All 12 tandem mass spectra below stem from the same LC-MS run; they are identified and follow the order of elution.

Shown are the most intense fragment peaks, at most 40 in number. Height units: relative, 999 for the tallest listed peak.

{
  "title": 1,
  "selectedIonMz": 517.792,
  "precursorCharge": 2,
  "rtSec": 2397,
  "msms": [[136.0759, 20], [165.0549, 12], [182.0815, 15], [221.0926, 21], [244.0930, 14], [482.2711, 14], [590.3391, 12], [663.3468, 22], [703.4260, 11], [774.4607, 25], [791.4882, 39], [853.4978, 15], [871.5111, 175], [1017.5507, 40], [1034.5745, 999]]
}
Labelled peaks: 182.0815 -> y1 | 791.4882 -> y6 | 244.0930 -> b2 | 853.4978 -> b7 | 590.3391 -> y4-NH3 | 703.4260 -> y5-NH3 | 774.4607 -> y6-NH3 | 1034.5745 -> p | 136.0759 -> Y immonium
Proposed sequence: NEALIRRY
Posterior probability: 90%
Next best: none close

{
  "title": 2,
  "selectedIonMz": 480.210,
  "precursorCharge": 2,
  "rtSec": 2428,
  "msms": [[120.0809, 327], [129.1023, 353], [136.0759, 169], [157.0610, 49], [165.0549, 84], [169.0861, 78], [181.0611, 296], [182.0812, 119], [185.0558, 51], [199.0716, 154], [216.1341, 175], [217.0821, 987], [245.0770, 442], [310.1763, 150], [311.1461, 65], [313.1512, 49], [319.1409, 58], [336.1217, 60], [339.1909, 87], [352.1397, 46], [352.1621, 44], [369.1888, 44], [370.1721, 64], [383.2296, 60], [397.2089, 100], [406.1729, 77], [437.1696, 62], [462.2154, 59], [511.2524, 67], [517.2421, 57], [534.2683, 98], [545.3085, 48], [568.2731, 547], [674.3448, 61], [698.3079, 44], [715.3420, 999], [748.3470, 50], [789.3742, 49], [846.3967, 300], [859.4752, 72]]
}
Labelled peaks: 182.0812 -> y1 | 310.1763 -> y2 | 397.2089 -> y3 | 511.2524 -> y4 | 568.2731 -> y5 | 715.3420 -> y6 | 245.0770 -> b2 | 217.0821 -> a2 | 216.1341 -> int(SK) | 319.1409 -> int(FGN) | 406.1729 -> int(FGNS) | 120.0809 -> F immonium | 136.0759 -> Y immonium
Proposed sequence: DEFGNSKY
Posterior probability: 99%
Next best: none close

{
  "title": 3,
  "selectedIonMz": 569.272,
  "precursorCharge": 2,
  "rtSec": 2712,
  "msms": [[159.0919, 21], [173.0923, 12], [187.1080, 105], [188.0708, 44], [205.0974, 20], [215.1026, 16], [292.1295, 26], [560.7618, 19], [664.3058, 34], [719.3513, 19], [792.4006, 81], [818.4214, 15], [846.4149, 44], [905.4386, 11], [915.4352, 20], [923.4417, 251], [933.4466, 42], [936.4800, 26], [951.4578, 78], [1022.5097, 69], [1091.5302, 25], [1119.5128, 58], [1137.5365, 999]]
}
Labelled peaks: 205.0974 -> y1 | 292.1295 -> y2 | 664.3058 -> y5 | 792.4006 -> y6 | 923.4417 -> y7 | 1022.5097 -> y8 | 215.1026 -> b2 | 846.4149 -> b7 | 933.4466 -> b8 | 905.4386 -> y7-H2O | 915.4352 -> b8-H2O | 187.1080 -> a2 | 818.4214 -> a7 | 560.7618 -> p-NH3++ | 1137.5365 -> p | 159.0919 -> W immonium
Proposed sequence: DVMKRSESW
Posterior probability: 99%
Next best: none close

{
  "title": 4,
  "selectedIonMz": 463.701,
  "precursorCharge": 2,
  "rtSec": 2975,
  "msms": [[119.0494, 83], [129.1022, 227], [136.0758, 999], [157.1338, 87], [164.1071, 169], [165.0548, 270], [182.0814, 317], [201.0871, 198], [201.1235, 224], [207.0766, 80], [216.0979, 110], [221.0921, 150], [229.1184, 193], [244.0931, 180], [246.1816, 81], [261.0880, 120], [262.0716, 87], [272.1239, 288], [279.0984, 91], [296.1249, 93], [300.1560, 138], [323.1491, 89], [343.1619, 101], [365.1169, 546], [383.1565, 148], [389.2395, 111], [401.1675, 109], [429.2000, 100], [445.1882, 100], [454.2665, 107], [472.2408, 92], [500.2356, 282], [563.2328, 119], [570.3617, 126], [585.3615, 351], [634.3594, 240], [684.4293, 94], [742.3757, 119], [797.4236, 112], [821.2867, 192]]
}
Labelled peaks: 182.0814 -> y1 | 296.1249 -> y2 | 229.1184 -> b2 | 300.1560 -> b3 | 429.2000 -> b4 | 500.2356 -> b5 | 279.0984 -> y2-NH3 | 201.1235 -> a2 | 472.2408 -> a5 | 272.1239 -> int(AEA) | 401.1675 -> int(EAEA) | 136.0758 -> Y immonium
Proposed sequence: VEAEAMNY
Posterior probability: 99%
Next best: none close
Likely co-fragmented peptide: NEVPVKEL, charge 2, m/z 464.26; its peaks: 244.0931 -> b2 | 343.1619 -> b3 | 389.2395 -> y3 | 585.3615 -> y5 | 684.4293 -> y6

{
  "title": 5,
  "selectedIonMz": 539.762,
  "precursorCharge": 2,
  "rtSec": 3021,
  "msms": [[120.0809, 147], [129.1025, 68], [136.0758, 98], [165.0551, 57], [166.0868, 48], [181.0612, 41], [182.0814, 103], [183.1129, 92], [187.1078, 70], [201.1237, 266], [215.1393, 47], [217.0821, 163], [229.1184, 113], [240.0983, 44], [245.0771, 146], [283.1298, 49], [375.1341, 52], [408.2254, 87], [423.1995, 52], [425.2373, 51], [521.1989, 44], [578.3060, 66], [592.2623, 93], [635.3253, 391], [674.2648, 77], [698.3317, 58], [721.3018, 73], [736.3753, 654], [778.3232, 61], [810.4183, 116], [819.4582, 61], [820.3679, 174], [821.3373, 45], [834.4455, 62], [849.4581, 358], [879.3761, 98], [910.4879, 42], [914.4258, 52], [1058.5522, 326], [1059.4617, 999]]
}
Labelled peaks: 166.0868 -> y1 | 408.2254 -> y3 | 834.4455 -> y7 | 245.0771 -> b2 | 217.0821 -> a2 | 120.0809 -> F immonium
Proposed sequence: DEAQNIKNF
Posterior probability: 90%
Next best: none close
Likely co-fragmented peptide: EVITGGQRAF, charge 2, m/z 539.29; its peaks: 229.1184 -> b2 | 578.3060 -> y5 | 635.3253 -> y6 | 736.3753 -> y7 | 849.4581 -> y8

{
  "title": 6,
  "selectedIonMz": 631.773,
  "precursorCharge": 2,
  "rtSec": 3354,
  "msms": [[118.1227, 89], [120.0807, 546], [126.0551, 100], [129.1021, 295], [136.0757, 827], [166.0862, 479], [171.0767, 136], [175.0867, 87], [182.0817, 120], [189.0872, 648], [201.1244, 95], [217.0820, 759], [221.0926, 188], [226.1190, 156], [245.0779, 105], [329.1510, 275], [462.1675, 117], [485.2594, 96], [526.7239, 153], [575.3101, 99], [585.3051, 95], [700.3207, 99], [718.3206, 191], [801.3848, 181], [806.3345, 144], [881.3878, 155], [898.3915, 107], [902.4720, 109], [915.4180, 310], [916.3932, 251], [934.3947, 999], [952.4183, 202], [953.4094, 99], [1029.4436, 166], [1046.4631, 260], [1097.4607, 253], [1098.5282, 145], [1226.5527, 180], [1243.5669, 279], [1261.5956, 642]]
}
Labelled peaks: 166.0862 -> y1 | 329.1510 -> y2 | 585.3051 -> y4 | 801.3848 -> y6 | 915.4180 -> y7 | 1046.4631 -> y8 | 217.0820 -> b2 | 462.1675 -> b4 | 806.3345 -> b7 | 934.3947 -> b8 | 1097.4607 -> b9 | 898.3915 -> y7-NH3 | 1029.4436 -> y8-NH3 | 916.3932 -> b8-H2O | 189.0872 -> a2 | 120.0807 -> F immonium | 136.0757 -> Y immonium
Proposed sequence: SEMNTDKQYF
Posterior probability: 99%
Next best: none close

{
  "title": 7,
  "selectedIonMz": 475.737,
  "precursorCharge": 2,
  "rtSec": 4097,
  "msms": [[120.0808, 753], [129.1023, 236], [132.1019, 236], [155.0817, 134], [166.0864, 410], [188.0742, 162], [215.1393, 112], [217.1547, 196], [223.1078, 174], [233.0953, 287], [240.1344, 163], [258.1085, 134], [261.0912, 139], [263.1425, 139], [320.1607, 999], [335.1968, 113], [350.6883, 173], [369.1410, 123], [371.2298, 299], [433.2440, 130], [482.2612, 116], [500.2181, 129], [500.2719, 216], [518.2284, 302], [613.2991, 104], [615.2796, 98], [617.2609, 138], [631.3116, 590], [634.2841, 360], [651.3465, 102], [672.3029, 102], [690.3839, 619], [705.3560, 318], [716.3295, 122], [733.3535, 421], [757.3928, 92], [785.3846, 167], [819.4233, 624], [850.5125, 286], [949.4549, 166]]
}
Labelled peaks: 166.0864 -> y1 | 223.1078 -> y2 | 320.1607 -> y3 | 433.2440 -> y4 | 690.3839 -> y6 | 819.4233 -> y7 | 261.0912 -> b2 | 518.2284 -> b4 | 631.3116 -> b5 | 785.3846 -> b7 | 500.2181 -> b4-H2O | 613.2991 -> b5-H2O | 233.0953 -> a2 | 757.3928 -> a7 | 155.0817 -> int(PG) | 371.2298 -> int(KEL) | 500.2719 -> int(EKEL) | 120.0808 -> F immonium
Proposed sequence: MEKELPGF
Posterior probability: 99%
Next best: none close

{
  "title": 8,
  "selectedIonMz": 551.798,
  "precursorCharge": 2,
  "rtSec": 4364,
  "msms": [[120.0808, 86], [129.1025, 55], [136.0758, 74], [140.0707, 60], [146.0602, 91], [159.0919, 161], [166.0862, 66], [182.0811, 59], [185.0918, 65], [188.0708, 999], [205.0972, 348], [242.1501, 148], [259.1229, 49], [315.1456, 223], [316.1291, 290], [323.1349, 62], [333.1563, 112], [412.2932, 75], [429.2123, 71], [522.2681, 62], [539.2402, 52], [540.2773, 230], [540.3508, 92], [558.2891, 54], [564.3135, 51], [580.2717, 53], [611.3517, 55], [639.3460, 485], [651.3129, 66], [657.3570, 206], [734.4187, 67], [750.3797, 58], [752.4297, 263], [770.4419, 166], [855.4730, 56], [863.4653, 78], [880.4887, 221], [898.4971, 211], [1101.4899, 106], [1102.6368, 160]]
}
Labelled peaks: 205.0972 -> y1 | 333.1563 -> y2 | 558.2891 -> b5 | 657.3570 -> b6 | 770.4419 -> b7 | 898.4971 -> b8 | 315.1456 -> y2-H2O | 316.1291 -> y2-NH3 | 429.2123 -> y3-NH3 | 855.4730 -> y7-NH3 | 540.2773 -> b5-H2O | 639.3460 -> b6-H2O | 752.4297 -> b7-H2O | 880.4887 -> b8-H2O | 242.1501 -> int(LQ) | 412.2932 -> int(KAVL) | 159.0919 -> W immonium
Proposed sequence: ETQKAVLQW
Posterior probability: 99%
Next best: none close

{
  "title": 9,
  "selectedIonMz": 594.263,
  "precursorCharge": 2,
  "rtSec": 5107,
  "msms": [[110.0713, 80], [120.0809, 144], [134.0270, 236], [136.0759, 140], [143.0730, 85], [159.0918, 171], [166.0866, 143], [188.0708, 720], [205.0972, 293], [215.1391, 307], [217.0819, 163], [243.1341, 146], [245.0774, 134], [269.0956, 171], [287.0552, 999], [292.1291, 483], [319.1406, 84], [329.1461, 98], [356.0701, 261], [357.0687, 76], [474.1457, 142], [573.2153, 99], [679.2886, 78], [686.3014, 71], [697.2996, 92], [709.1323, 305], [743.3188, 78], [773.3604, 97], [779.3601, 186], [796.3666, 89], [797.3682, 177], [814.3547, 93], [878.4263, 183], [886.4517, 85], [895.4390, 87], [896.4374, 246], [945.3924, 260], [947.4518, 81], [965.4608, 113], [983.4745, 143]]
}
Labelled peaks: 319.1406 -> y2 | 743.3188 -> y5 | 814.3547 -> y6 | 945.3924 -> y7 | 243.1341 -> b2 | 215.1391 -> a2 | 110.0713 -> H immonium | 120.0809 -> F immonium | 136.0759 -> Y immonium
Proposed sequence: IEMAFNYHY
Posterior probability: 99%
Next best: none close

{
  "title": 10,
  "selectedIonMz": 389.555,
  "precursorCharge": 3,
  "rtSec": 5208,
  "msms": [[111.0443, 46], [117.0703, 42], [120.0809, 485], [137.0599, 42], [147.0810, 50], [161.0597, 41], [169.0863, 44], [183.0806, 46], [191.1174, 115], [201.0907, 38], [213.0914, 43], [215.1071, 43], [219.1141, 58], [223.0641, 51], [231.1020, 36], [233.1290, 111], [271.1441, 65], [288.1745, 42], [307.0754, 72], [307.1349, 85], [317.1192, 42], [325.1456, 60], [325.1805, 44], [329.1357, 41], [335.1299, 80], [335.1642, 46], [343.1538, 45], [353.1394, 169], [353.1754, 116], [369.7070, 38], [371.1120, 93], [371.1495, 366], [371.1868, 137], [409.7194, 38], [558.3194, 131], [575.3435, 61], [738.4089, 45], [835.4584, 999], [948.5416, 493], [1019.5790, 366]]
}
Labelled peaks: 575.3435 -> y4 | 288.1745 -> y4++ | 738.4089 -> y5 | 369.7070 -> y5++ | 835.4584 -> y6 | 948.5416 -> y7 | 1019.5790 -> y8 | 219.1141 -> b2 | 558.3194 -> y4-NH3 | 409.7194 -> y6-NH3++ | 191.1174 -> a2 | 120.0809 -> F immonium
Proposed sequence: FALPYPRFR
Posterior probability: 99%
Next best: none close

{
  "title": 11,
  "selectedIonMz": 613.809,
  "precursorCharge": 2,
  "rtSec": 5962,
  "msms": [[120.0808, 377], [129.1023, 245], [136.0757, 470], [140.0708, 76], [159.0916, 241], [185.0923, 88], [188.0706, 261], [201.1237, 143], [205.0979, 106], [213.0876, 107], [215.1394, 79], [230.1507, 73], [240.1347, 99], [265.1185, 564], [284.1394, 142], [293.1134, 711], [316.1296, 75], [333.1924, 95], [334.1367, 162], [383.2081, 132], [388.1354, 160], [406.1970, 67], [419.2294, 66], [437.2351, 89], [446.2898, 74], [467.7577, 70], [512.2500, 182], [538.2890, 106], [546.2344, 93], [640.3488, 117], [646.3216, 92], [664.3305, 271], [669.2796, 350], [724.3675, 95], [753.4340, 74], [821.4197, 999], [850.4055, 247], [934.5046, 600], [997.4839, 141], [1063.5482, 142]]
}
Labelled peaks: 538.2890 -> y4 | 724.3675 -> y5 | 821.4197 -> y6 | 934.5046 -> y7 | 467.7577 -> y7++ | 1063.5482 -> y8 | 293.1134 -> b2 | 406.1970 -> b3 | 265.1185 -> a2 | 284.1394 -> int(PW) | 383.2081 -> int(PWV) | 512.2500 -> int(PWVE) | 640.3488 -> int(PWVEK) | 136.0757 -> Y immonium | 159.0916 -> W immonium
Proposed sequence: YELPWVEKY
Posterior probability: 99%
Next best: none close

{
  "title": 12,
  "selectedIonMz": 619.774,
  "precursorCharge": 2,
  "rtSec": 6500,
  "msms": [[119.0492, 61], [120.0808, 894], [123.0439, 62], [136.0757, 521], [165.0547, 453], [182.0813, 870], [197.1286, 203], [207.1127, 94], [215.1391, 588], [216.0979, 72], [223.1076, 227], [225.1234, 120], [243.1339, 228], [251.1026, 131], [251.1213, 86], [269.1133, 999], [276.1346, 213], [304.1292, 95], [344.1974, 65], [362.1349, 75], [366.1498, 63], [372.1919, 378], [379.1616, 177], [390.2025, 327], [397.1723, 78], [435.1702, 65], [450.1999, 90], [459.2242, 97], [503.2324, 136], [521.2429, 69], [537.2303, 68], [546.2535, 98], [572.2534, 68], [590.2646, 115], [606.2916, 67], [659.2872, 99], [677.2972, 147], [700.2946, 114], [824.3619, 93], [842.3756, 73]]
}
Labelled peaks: 182.0813 -> y1 | 269.1133 -> y2 | 397.1723 -> y3 | 243.1339 -> b2 | 390.2025 -> b3 | 521.2429 -> b4 | 842.3756 -> b7 | 251.1026 -> y2-H2O | 379.1616 -> y3-H2O | 700.2946 -> y6-H2O | 225.1234 -> b2-H2O | 372.1919 -> b3-H2O | 503.2324 -> b4-H2O | 590.2646 -> b5-H2O | 677.2972 -> b6-H2O | 824.3619 -> b7-H2O | 215.1391 -> a2 | 216.0979 -> int(QS) | 276.1346 -> int(FQ) | 366.1498 -> int(FMS) | 450.1999 -> int(SSFQ) | 120.0808 -> F immonium | 136.0757 -> Y immonium
Proposed sequence: ELFMSSFQSY
Posterior probability: 99%
Next best: none close

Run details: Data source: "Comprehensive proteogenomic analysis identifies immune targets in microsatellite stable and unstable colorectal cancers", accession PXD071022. Source organism: Homo sapiens. Recorded for this sample: material: primary tumor tissue (large intestine); clinical group: colorectal adenocarcinoma; extract: HLA class I peptides (W6/32 immunoprecipitation). Digestion protocol: none (no protease). The mass spectrometer used for acquisition was Orbitrap Ascend.